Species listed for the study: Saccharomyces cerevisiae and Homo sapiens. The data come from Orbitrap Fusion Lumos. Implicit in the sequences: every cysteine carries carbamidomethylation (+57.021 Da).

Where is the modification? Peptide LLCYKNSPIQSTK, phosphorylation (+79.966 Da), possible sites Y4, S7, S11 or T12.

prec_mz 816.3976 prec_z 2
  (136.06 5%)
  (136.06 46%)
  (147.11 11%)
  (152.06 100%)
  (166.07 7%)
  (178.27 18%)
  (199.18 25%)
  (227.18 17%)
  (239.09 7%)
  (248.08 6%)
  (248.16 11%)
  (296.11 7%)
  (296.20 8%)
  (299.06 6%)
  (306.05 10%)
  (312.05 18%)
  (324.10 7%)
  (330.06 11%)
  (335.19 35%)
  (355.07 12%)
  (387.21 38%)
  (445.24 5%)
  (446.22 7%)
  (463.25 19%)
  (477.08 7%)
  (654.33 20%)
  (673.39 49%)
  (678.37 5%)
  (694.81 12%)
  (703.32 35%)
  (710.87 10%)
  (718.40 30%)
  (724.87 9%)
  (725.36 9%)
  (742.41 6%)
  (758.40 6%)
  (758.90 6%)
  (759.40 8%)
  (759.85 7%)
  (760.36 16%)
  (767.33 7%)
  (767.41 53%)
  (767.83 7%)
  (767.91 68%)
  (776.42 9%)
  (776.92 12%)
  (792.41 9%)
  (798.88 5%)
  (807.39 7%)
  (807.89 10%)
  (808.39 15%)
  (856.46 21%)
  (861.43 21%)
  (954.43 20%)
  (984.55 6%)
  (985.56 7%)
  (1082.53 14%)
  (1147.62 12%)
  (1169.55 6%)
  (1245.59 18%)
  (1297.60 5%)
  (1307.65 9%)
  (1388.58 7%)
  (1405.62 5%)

The observation of b6 at 792.41, y8 at 954.43 and y9 at 1082.53 is consistent with S7 and inconsistent with Y4. A modification at S7 accounts for y3 at 335.19, y4 at 463.25 and y6 at 673.39, whereas one at S11 does not. The modification must be on S7, not on T12, to fit y3 at 335.19, y4 at 463.25 and y6 at 673.39. The modified site is S7, giving LLCYKNS[Phospho]PIQSTK.

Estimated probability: 0.99
Ion assignments:
ion	m/z
y1	147.11
a2	199.18
b2	227.18
y2	248.16
int CY-CO	296.11
int CY	324.10
y3	335.19
b3	387.21
y4-H2O	445.24
y4-NH3	446.22
y4	463.25
y11-H3PO4²⁺	654.33
y6	673.39
b5	678.37
y11-NH3²⁺	694.81
y11²⁺	703.32
y12-H3PO4²⁺	710.87
y7-H3PO4	742.41
y12²⁺	759.85
prec-H3PO4²⁺	767.41
prec-H3PO4²⁺ iso1	767.91
b6	792.41
prec-H2O²⁺	807.39
prec-NH3²⁺	807.89
prec-NH3²⁺ iso1	808.39
y8-H3PO4	856.46
b7-H3PO4	861.43
y8	954.43
y9-H3PO4	984.55
y9-H3PO4 iso1	985.56
y9	1082.53
y10-H3PO4	1147.62
b9	1169.55
y10	1245.59
b10	1297.60
y11-H3PO4	1307.65
y11-NH3	1388.58
y11	1405.62